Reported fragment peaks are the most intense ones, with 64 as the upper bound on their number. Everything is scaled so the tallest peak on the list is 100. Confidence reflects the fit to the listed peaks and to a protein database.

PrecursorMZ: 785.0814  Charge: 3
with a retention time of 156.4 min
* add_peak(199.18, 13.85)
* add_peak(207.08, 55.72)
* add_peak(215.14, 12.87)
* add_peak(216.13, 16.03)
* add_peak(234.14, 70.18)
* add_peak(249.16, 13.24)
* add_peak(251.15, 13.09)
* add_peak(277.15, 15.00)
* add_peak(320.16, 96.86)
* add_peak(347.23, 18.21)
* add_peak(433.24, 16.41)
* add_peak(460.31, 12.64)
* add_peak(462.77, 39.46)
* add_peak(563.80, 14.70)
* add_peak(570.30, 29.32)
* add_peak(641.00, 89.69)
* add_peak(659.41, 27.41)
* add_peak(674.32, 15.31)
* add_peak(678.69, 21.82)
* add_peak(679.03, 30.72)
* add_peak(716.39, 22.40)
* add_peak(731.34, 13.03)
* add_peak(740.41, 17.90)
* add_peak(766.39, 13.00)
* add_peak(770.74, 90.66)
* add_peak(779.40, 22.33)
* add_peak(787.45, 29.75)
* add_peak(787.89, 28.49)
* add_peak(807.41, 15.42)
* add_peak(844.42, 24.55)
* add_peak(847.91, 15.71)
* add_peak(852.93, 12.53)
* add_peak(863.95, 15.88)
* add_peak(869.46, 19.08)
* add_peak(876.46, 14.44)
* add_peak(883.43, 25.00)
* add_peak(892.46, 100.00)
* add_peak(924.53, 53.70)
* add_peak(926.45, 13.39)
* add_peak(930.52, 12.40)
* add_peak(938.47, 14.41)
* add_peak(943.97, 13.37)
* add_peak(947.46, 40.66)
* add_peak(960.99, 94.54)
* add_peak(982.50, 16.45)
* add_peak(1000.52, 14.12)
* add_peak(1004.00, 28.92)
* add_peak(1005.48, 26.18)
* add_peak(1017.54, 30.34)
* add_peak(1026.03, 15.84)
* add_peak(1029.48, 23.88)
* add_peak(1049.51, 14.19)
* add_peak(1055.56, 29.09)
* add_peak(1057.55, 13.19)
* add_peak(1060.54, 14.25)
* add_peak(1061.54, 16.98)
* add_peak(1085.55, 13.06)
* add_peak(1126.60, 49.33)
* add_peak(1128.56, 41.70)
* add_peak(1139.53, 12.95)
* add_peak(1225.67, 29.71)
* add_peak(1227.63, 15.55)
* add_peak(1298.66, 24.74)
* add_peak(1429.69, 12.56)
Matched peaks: 234.14 [y2]; 347.23 [y3]; 460.31 [y4]; 659.41 [y6]; 924.53 [y8]; 462.77 [y8²⁺]; 1055.56 [y9]; 1126.60 [y10]; 563.80 [y10²⁺]; 1225.67 [y11]; 807.41 [y14²⁺]; 863.95 [y15²⁺]; 892.46 [y16²⁺]; 960.99 [y17²⁺]; 641.00 [y17³⁺]; 1017.54 [y18²⁺]; 678.69 [y18³⁺]; 716.39 [y19³⁺]; 207.08 [b1]; 320.16 [b2]; 433.24 [b3]; 570.30 [b4]; 740.41 [b6]; 869.46 [b7]; 1029.48 [b8]; 1128.56 [b9]; 1227.63 [b10]; 1298.66 [b11]; 1429.69 [b12]; 847.91 [b14²⁺]; 883.43 [b15²⁺]; 947.46 [b16²⁺]; 1004.00 [b17²⁺]; 1060.54 [b18²⁺]; 216.13 [y2-H2O]; 779.40 [precursor-NH3³⁺]; 251.15 [int. LH]; 679.03 [y18³⁺ iso1]
Rank 1: (+43.01)-YLLHGLEC(+57.02)VVAMHQAQLISK - 99%
Elemental formula: C104H169N29O29S2 | Error: +6.0 ppm | Share of listed intensity explained: 72% | From protein: Eukaryotic translation initiation factor 5 (EIF5, P55010) | Protein's organism: Homo sapiens | Order not shown by the fragments: H13-Q14, S19-K20

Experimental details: organism=Homo sapiens. Conditions of this sample: run type: fraction series; material: cell lysate tryptic digest; method: 2D SCX-RP UHPLC-MS/MS, long gradients; fraction: SCX 100 mM salt step. enzyme=trypsin. Ions fragmented via HCD.